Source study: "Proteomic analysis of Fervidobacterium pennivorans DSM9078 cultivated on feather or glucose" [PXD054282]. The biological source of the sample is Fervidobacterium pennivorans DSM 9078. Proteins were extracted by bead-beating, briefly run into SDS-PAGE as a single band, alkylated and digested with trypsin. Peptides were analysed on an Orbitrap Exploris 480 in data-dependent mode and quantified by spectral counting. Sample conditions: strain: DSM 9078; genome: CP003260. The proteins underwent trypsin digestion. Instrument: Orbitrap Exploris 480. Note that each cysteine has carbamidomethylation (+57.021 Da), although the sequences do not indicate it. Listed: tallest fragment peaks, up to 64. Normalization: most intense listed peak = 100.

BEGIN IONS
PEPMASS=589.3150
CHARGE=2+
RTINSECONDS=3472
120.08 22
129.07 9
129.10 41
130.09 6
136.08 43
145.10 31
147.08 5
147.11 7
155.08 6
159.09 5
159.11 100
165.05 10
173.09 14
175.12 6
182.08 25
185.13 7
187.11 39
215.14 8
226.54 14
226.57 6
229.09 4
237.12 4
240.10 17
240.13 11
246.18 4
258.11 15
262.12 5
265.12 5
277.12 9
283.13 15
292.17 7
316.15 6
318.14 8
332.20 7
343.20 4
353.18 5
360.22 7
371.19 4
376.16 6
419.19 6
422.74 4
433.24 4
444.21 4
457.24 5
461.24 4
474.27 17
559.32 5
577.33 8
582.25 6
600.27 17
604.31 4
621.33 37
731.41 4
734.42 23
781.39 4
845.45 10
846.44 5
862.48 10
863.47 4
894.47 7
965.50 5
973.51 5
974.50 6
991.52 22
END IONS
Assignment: SVEQIFNNVK (99%)
Modified residues: none | Calculated mass: 1176.6139 Da | Matched intensity: 55% | Cleavages seen: 8 of 9 | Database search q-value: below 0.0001 | From protein: Metal-dependent carboxypeptidase (Ferpe_0864, H9UBT5) | Position in protein: 159-168 | Protein's organism: Fervidobacterium pennivorans | Termini: one end was not made by the enzyme
Fragment assignments: [(120.08, "imm. F"), (129.10, "y1-H2O"), (130.09, "y1-NH3"), (147.11, "y1"), (159.11, "a2"), (187.11, "b2"), (229.09, "int. NN"), (240.10, "int. EQ-H2O"), (246.18, "y2"), (258.11, "int. EQ"), (262.12, "int. FN"), (316.15, "b3"), (343.20, "y3-NH3"), (360.22, "y3"), (376.16, "int. FNN"), (444.21, "b4"), (457.24, "y4-NH3"), (474.27, "y4"), (604.31, "y5-NH3"), (621.33, "y5"), (734.42, "y6"), (845.45, "y7-NH3"), (862.48, "y7"), (973.51, "y8-H2O"), (974.50, "y8-NH3"), (991.52, "y8")]